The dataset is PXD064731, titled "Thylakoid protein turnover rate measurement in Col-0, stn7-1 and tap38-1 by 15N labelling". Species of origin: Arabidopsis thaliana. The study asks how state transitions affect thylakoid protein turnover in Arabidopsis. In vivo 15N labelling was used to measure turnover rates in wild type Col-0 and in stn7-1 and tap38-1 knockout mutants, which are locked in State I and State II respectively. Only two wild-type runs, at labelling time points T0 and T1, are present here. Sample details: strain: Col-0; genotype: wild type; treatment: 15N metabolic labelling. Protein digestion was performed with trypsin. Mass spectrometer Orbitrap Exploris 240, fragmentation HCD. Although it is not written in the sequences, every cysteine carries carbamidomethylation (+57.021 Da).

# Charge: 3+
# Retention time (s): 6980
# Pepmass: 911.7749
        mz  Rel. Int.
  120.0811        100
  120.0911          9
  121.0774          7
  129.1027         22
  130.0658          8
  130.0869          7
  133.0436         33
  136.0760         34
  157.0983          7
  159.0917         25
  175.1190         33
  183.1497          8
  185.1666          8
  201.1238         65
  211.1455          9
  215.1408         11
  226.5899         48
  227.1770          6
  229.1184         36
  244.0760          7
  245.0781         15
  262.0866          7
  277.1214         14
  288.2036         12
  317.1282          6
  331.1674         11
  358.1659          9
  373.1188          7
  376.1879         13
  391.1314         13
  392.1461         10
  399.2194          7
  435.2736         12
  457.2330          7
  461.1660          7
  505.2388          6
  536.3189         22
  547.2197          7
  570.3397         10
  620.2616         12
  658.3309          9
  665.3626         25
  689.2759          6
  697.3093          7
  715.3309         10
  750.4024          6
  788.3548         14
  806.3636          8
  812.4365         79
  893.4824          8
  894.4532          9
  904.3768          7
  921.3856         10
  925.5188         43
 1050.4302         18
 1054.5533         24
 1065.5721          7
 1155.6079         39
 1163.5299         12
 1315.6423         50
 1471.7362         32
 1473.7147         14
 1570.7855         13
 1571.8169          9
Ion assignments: y1 +R = 175.1190; y2 +L = 288.2036; y3 +F = 435.2736; y4 +T = 536.3189; y5 +E = 665.3626; y6 +F = 812.4365; y7 +I = 925.5188; y8 +E = 1054.5533; y9 +T = 1155.6079; y10 +C = 1315.6423; y10(2+) = 658.3309; y12 +GV = 1471.7362; y13 +V = 1570.7855; b2 +DL = 229.1184; b3 +F = 376.1879; b4 +E = 505.2388; b5 +D = 620.2616; b7 +SV = 806.3636; b8 +D = 921.3856; b9 +E = 1050.4302; b10 +I = 1163.5299; b6-H2O = 689.2759; b7-H2O = 788.3548; a2 = 201.1238; internal-VG-CO = 129.1027; internal-VG = 157.0983; internal-CT-H2O = 244.0760; internal-ED = 245.0781; internal-CT = 262.0866; internal-FE = 277.1214; internal-GVC = 317.1282; internal-CTE-H2O = 373.1188; internal-CTE = 391.1314; internal-FED = 392.1461; internal-VDEI = 457.2330; imm. F = 120.0811; imm. C(cam) = 133.0436
Rank 1: DLFEDSVDEIVGVCTEIFETFLR
Confidence: secure
Modified residues: only the fixed ones
Precursor mass error: +5.0 ppm
Share of listed intensity explained: 74%
Cleavages seen: 19 of 22
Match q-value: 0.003
Source protein: Protein PLASTID REDOX INSENSITIVE 2, chloroplastic (PRIN2, Q9XIK0)
Location: 102-124
Protein's organism: Arabidopsis thaliana
Measured neutral mass: 2732.303 Da